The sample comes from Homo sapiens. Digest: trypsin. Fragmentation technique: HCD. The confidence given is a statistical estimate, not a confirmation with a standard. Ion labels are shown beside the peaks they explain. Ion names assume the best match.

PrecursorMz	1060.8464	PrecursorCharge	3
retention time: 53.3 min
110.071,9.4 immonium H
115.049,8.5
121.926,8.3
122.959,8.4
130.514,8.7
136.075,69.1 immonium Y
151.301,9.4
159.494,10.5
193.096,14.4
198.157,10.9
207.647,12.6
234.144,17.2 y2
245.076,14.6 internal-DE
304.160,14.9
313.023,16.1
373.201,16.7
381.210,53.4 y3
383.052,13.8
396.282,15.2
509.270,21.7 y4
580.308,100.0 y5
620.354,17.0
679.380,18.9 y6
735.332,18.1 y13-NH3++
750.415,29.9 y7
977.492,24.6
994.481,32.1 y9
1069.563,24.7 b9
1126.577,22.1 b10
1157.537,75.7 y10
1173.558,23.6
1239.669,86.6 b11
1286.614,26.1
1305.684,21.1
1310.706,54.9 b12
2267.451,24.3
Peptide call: LLAETHYQLGLAYGYNSQYDEAVAQFSK with an M+1 precursor
Posterior probability: 85%
Next best: none of these - 15%
PTMs: none; Elemental formula: C145H211N35O46; Calculated mass: 3178.5247 Da; Intensity explained: 68%; Bonds covered: 12 of 27